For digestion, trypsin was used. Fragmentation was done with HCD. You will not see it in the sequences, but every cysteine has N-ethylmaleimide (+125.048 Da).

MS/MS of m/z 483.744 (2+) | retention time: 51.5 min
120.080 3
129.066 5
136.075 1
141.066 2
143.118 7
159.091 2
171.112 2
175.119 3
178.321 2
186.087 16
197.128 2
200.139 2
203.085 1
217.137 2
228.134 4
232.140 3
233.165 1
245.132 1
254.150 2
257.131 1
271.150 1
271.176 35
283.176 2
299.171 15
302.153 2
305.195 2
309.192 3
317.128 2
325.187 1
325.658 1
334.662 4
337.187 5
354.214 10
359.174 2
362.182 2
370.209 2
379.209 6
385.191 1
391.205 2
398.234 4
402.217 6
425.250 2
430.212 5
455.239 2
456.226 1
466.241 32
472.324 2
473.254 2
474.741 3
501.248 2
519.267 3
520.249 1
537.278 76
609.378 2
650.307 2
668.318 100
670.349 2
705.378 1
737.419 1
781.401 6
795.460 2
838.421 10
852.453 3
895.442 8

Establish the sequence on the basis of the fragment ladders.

The precursor's neutral mass is 965.473 Da, given m/z 483.744 and charge 2+.

y ions read from the C-terminal end; the starting point is water plus a proton (19.018):
y1 175.119: +156.101 = R
y2 232.140: +57.021 = G
y3 379.209: +147.069 = F
y4 466.241: +87.032 = S
y5 537.278: +71.037 = A
y6 668.318: +131.040 = M
y7 781.401: +113.083 = L/I
y8 838.421: +57.020 = G
y9 895.442: +57.021 = G
MH+ minus the last y ion: 71.04 = A

b series, read from the N-terminus, beginning at a proton (1.007):
b? 129.066: +128.059 = a mass that would fit Q, or A + G
b? 186.087: +57.021 = G
b? 299.171: +113.084 = L/I
b? 430.212: +131.041 = M
b? 501.248: +71.036 = A

For the matched peptide, AGGLMASFGR, the calculated mass is 965.475 Da. Telling L from I takes more than these masses.

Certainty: 99%
Interpreted peaks: 668.318 (y6) | 537.278 (y5) | 271.176 (a4) | 466.241 (y4) | 186.087 (b3) | 299.171 (b4) | 838.421 (y8) | 895.442 (y9) | 143.118 (internal GL-CO) | 379.209 (y3) | 402.217 (a5) | 781.401 (y7) | 129.066 (b2) | 430.212 (b5) | 334.662 (y6^2+) | 228.134 (internal GGL) | 232.140 (y2) | 175.119 (y1) | 474.741 (p-H2O^2+) | 120.080 (Imm-F) | 519.267 (y5-H2O) | 359.174 (internal GGLM) | 391.205 (y7^2+) | 171.112 (internal GL) | 217.137 (internal LM-CO) | 650.307 (y6-H2O) | 473.254 (a6) | 302.153 (internal GLM) | 362.182 (y3-NH3) | 501.248 (b6) | 203.085 (internal MA) | 245.132 (internal LM) | 520.249 (y5-NH3) | 325.658 (y6-H2O^2+)